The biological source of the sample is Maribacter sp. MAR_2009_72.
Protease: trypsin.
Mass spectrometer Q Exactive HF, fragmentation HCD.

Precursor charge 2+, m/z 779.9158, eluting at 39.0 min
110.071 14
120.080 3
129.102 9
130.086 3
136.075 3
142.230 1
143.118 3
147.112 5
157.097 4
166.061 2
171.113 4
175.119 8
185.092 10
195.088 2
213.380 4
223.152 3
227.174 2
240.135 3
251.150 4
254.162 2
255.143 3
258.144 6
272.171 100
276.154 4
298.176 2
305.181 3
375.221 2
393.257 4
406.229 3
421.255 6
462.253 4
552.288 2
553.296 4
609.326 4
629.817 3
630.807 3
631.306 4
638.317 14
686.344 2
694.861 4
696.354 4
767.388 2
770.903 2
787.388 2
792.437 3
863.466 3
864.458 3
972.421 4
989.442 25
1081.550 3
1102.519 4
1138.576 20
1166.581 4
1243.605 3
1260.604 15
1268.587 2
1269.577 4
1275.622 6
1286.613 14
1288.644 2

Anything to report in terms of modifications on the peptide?
No, none to report.

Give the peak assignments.
147.11 (y1 +K); 276.15 (y2 +E); 375.22 (y3 +V); 462.25 (y4 +S); 609.33 (y5 +F); 696.35 (y6 +S); 767.39 (y7 +A); 1081.55 (y10 +SNL); 1138.58 (y11 +G); 1275.62 (y12 +H); 638.32 (y12^2+); 694.86 (y13^2+ +I); 171.11 (b2 +AV); 421.26 (b4 +IH); 792.44 (b8); 863.47 (b9 +A); 129.10 (y1-H2O); 130.09 (y1-NH3); 258.14 (y2-H2O); 686.34 (y13-NH3^2+); 1166.58 (b12-H2O); 143.12 (a2); 393.26 (a4); 770.90 (p-H2O^2+); 110.07 (imm H); 120.08 (imm F)

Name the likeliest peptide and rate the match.
* AVIHGSNLASFSVEK - near certain

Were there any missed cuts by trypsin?
No site was missed.

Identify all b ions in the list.
b2, b4, b8 and b9.